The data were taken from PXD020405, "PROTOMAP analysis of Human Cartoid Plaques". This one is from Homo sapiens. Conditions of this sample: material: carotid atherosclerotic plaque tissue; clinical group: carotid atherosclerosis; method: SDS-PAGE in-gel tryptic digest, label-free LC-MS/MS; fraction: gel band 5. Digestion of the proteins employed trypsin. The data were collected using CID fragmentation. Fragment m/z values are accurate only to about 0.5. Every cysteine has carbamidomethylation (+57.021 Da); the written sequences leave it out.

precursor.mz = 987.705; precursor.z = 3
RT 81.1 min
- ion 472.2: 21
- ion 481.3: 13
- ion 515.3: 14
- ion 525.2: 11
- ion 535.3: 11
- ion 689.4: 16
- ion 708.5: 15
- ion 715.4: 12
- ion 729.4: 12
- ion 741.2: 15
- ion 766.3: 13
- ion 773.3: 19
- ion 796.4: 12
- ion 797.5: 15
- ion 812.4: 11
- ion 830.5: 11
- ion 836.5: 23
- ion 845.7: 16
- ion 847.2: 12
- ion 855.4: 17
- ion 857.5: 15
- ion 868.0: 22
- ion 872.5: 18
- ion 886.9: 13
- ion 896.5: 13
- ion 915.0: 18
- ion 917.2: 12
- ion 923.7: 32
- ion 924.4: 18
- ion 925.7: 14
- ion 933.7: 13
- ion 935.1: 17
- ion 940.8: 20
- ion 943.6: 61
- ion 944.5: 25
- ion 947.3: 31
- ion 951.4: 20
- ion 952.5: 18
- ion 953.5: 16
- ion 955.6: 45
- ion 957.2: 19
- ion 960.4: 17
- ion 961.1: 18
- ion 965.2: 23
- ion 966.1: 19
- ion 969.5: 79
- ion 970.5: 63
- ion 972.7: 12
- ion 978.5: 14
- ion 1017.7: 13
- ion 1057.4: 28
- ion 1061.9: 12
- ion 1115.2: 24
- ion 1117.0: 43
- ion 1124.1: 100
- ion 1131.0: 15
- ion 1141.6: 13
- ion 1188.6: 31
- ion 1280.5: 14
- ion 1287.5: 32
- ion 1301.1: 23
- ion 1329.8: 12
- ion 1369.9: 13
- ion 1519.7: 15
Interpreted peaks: 708.5 is y12^2+, 766.3 is y13^2+ +D, 923.7 is y16^2+ +DAE, 1117.0 is y19^2+ +PCE, 1188.6 is y20^2+ +E[+14.0157], 1287.5 is y22^2+ +PT, 1115.2 is b9, 715.4 is b12^2+ +DAE, 773.3 is b13^2+ +D, 1124.1 is y10-NH3, 830.5 is y14^2+ or b14^2+, 1301.1 is y11 or b11
Ranking: {"QCVPTE[+14.0157]PCEDAEDDCGNDFQCSTGR": 0.20, "QCVPTEPCE[+14.0157]DAEDDCGNDFQCSTGR": 0.20, "QCVPTEPCEDAE[+14.0157]DDCGNDFQCSTGR": 0.15, "QCVPTEPCEDAEDD[+14.0157]CGNDFQCSTGR": 0.15}
These differ only in where the modification sits.